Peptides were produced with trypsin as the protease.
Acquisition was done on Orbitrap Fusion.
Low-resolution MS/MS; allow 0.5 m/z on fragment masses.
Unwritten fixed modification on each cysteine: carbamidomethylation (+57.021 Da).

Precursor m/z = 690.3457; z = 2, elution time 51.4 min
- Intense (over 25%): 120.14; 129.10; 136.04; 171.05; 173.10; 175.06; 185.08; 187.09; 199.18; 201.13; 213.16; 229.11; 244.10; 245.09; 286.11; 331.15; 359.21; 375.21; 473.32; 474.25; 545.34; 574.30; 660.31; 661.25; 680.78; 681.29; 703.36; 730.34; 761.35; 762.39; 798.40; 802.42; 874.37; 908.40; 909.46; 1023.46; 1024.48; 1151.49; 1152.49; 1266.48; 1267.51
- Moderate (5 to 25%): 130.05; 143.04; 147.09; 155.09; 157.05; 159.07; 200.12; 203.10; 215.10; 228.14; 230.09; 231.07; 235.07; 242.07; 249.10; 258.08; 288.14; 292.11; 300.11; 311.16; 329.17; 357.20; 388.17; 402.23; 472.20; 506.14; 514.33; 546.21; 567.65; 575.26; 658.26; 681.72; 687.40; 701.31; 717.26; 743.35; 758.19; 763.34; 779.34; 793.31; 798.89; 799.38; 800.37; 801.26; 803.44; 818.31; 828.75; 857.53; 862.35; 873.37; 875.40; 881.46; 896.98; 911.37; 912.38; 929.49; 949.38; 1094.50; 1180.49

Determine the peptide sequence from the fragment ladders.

The precursor appears at m/z 690.3457 with charge 2+; its neutral mass is 1378.677 Da.

From the C-terminus, the y series, with water plus one proton (19.018) as its origin:
y1 175.06: +156.04 = R
y3 375.21: +200.15 = a mass that would fit A + E, or L/I + S, or T + V
y4 474.25: +99.04 = V
y5 545.34: +71.09 = A
y6 660.31: +114.97 = D
y7 761.35: +101.04 = T
y8 908.40: +147.05 = F
y9 1023.46: +115.06 = D
y10 1094.50: +71.04 = A
y11 1151.49: +56.99 = G
y12 1266.48: +114.99 = D
Whole peptide (MH+) minus the last y ion: 113.20 = L/I

The b ladder begins at 1.007 (a proton) and is read from the N-terminus:
b2 229.11: +228.10 = a mass that would fit D + L/I, or E + V, or M + P, or N + N
b3 286.11: +57.00 = G
b ion 472.20: +186.09 = a mass that would fit W, or A + D, or E + G, or S + V

These steps get as far as LDGADFTDAV[200.15]R, leaving the gaps open. Read L as L or I.

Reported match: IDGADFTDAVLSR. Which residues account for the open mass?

Gap 200.15 -> LS (200.116)
The whole peptide comes to 1378.673 Da, against 1378.677 measured.

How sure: firm
Interpreted peaks: imm(F) at 120.14, y1-H2O+ at 157.05, y1+ at 175.06, a2+ at 201.13, b2+ at 229.11, a3+ at 258.08, b3+ at 286.11, a4+ at 329.17, y6++ at 331.15, b4+ or y3-H2O+ at 357.20, y3+ at 375.21, b5+ at 472.20, y4+ at 474.25, y5+ at 545.34, y5+ isotope at 546.21, y6+ at 660.31, precursor-H2O++ at 681.29, y7-H2O+ at 743.35, y7+ at 761.35, y7+ isotope at 762.39, y8+ at 908.40, y8+ isotope at 909.46, y9+ at 1023.46, y9+ isotope at 1024.48, y10+ at 1094.50, y11+ at 1151.49, y11+ isotope at 1152.49, y12+ at 1266.48, y12+ isotope at 1267.51